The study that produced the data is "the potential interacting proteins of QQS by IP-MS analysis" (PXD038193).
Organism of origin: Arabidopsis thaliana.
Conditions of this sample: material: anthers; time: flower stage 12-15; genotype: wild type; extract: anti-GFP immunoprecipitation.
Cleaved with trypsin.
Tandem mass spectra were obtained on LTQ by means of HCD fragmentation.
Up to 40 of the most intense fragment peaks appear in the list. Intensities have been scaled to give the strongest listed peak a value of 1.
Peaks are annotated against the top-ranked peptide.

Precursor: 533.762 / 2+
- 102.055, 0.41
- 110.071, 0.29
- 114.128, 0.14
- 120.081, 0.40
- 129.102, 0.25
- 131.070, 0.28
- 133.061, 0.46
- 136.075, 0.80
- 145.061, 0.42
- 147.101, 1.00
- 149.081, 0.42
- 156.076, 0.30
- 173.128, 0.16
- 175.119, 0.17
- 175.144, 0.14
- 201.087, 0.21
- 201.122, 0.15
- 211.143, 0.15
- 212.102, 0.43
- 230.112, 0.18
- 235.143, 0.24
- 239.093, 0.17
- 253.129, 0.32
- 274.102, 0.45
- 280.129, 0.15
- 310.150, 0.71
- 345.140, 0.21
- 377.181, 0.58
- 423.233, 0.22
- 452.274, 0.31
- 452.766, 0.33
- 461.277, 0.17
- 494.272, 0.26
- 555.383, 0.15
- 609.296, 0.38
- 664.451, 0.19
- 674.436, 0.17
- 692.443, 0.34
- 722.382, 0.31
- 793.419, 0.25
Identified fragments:
ion	m/z
y1 +H	156.076
y2 +P	253.129
y3 +G	310.150
y4 +I	423.233
y5 +A	494.272
y6 +D	609.296
y7 +L	722.382
y8 +A	793.419
b2 +SG	145.061
b3 +E	274.102
b4 +A	345.140
E immonium	102.055
H immonium	110.071
Top candidate: SGEALDAIGPH, near certain
Elemental formula: C45H71N13O17; Theoretical neutral mass: 1065.5091 Da; Share of listed intensity explained: 36%; Bond coverage: 9 of 10; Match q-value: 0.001